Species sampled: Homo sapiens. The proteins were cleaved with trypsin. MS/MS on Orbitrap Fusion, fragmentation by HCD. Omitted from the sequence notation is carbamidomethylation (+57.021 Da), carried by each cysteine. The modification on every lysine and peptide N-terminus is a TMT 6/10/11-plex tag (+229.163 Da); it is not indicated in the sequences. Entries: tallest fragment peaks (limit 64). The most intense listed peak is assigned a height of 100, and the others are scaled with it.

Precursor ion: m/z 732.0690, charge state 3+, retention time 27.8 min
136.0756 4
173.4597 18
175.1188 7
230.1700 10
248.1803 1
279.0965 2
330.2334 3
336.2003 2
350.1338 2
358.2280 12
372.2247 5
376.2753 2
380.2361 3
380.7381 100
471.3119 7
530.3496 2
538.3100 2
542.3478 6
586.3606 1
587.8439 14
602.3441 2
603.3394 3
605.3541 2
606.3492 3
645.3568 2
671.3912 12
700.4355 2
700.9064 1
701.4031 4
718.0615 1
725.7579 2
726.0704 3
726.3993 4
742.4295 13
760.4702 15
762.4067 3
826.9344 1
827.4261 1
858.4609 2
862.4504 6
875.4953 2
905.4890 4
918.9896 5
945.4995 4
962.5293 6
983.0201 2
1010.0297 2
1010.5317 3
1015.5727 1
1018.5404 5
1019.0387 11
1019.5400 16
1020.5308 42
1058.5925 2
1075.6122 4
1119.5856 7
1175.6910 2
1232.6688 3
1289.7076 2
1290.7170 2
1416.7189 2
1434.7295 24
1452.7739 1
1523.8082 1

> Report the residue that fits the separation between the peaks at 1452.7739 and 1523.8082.
The gap comes to 71.0343. The residue that fits is alanine (A), residue mass 71.0371.

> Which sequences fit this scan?
1. QIAEAYDVLSDPMKR (prob. 99%)

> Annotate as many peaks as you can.
175.1188 is y_1, 760.4702 is y_4, 380.7381 is y_4^2+, 875.4953 is y_5, 962.5293 is y_6, 1075.6122 is y_7, 538.3100 is y_7^2+, 587.8439 is y_8^2+, 1289.7076 is y_9, 645.3568 is y_9^2+, 1452.7739 is y_10, 1523.8082 is y_11, 762.4067 is y_11^2+, 826.9344 is y_12^2+, 862.4504 is y_13^2+, 918.9896 is y_14^2+, 358.2280 is b_1, 471.3119 is b_2, 542.3478 is b_3, 671.3912 is b_4, 742.4295 is b_5, 905.4890 is b_6, 1119.5856 is b_8, 1232.6688 is b_9, 1434.7295 is b_11, 372.2247 is y_4-NH3^2+, 945.4995 is y_6-NH3, 1058.5925 is y_7-NH3, 1416.7189 is b_11-H2O, 330.2334 is a_1, 726.0704 is precursor-H2O^3+, 726.3993 is precursor-NH3^3+, 279.0965 is internal YD, 350.1338 is internal AYD, 586.3606 is internal PMK, 136.0756 is imm(Y), 230.1700 is tag ion, 1290.7170 is y_9 13C

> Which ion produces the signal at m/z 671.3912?
m/z 671.3912 is labelled b_4, which refers to the first 4 residues (QIAE), charge 1+.

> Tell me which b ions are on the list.
b1, b2, b3, b4, b5, b6, b8, b9 and b11.

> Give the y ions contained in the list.
y1, y4, y5, y6, y7, y8, y9, y10, y11, y12, y13 and y14.